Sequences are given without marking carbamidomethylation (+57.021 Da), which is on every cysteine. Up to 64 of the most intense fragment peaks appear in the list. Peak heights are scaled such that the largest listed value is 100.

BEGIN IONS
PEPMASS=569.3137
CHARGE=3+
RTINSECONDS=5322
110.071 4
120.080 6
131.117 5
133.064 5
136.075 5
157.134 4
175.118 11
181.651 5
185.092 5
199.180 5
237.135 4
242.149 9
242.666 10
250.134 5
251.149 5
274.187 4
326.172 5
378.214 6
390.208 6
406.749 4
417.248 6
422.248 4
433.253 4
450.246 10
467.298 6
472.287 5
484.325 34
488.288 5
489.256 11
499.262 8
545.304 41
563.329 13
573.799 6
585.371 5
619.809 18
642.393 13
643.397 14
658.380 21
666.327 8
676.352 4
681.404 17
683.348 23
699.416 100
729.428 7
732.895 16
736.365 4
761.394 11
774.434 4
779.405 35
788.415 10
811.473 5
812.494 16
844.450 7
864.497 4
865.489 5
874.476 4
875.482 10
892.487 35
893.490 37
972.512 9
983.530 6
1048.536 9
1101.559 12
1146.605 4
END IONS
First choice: LQLLHEQDALGALER
ID confidence: confident, 99%
Source protein: Uncharacterized protein Rv0501 (Rv0501, P9WKT3) | Residues whose order the peaks leave open: L1-Q2, L13-E14
Annotation: [(175.118, "y1"), (417.248, "y3"), (488.288, "y4"), (545.304, "y5"), (658.380, "y6"), (729.428, "y7"), (844.450, "y8"), (972.512, "y9"), (1101.559, "y10"), (619.809, "y11++"), (676.352, "y12++"), (732.895, "y13++"), (242.149, "b2"), (489.256, "b8++"), (1048.536, "b9"), (788.415, "y14-NH3++"), (110.071, "immonium H")]
Apparently also in the isolation window: IAQHISELIGGTPLVR [z=3] - y2 274.187, b4 450.246, y4 484.325, b5 563.329, y5 585.371, y6 642.393, y7 699.416, b7 779.405, y8 812.494, b8 892.487

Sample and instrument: Source species: Mycobacterium tuberculosis H37Rv. Protease for the digest: trypsin. Measured on Orbitrap Eclipse.